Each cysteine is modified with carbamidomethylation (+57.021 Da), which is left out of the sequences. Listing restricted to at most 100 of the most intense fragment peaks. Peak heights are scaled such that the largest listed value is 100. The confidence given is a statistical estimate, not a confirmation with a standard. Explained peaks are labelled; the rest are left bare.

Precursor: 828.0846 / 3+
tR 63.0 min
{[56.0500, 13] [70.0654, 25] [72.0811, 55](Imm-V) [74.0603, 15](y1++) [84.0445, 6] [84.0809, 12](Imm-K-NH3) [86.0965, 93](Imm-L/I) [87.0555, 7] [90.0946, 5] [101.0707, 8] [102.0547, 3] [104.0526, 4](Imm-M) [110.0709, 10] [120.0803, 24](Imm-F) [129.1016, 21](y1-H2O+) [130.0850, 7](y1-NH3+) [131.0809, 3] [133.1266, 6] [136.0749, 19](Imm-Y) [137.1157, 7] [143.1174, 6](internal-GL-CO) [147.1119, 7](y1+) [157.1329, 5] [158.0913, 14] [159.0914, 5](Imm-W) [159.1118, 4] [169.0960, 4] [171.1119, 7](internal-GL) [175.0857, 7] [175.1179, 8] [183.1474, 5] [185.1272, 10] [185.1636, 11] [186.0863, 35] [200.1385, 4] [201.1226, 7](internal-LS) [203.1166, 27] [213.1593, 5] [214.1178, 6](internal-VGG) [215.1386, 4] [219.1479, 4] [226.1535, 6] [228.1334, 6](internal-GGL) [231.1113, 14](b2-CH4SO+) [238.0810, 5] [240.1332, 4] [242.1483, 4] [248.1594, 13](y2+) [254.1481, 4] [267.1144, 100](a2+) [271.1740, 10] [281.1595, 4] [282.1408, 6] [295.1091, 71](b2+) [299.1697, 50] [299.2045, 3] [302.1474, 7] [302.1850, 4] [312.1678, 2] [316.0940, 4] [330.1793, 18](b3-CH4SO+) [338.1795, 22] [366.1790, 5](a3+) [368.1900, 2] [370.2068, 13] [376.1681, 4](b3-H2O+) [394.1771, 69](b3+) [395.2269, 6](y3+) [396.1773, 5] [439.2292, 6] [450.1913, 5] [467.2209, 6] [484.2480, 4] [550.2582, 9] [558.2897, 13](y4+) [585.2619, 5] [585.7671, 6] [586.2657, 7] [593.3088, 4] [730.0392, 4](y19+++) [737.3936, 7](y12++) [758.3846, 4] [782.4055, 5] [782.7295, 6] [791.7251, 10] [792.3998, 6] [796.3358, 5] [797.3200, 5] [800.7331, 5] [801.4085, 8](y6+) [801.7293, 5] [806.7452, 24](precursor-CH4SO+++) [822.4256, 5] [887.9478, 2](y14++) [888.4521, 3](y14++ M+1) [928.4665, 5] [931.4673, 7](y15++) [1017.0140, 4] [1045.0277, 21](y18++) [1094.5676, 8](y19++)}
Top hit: M[Oxidation]FVGGLSWDTSKKDLKDYFTK, 0.99
Chemical formula: C114H172N26O34S
Theoretical neutral mass: 2481.2250 Da
Matched intensity: 58%
Backbone bonds with an ion: 10 of 20
From protein: Heterogeneous nuclear ribonucleoprotein A/B (HNRNPAB, Q99729)

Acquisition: The sample was prepared from Homo sapiens. Conditions of this sample: strain: U2OS; material: cells; method: SILAC labelling, Q Exactive. Peptides were generated by digestion with trypsin. Fragmentation = HCD.